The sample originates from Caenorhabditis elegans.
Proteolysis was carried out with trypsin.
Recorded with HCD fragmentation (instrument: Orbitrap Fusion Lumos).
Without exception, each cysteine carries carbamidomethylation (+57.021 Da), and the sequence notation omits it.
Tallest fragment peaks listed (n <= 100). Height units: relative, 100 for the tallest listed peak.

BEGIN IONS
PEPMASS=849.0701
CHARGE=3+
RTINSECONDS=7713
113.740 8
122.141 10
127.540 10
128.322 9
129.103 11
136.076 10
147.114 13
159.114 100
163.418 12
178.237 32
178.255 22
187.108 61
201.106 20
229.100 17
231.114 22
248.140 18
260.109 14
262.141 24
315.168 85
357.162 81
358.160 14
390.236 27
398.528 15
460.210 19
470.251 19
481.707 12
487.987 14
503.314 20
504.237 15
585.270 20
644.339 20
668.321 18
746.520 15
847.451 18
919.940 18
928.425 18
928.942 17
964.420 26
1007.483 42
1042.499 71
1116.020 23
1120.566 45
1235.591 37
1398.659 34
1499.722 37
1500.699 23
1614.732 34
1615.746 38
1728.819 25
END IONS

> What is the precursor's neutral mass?
Taking the proton mass 1.00728 off the m/z and then multiplying by 3 gives 2544.188 Da.

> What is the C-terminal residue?
K, lysine.

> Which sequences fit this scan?
SVQFPMQLDTYDLCSQELKDK (99%)

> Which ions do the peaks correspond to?
129.103  y1-H2O
136.076  imm. Y
147.114  y1
159.114  a2
187.108  b2
201.106  internal PM-CO
229.100  internal PM
262.141  y2
315.168  b3
390.236  y3
503.314  y4
504.237  y8^2
585.270  internal PMQLD
847.451  y7
919.940  y15-NH3^2
928.425  y15^2
1007.483  y8
1042.499  y17^2
1116.020  y18^2
1120.566  y9
1235.591  y10
1398.659  y11
1499.722  y12
1614.732  y13
1615.746  y13 iso1

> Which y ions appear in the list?
y1, y2, y3, y4, y7, y8, y9, y10, y11, y12, y13, y15, y17 and y18.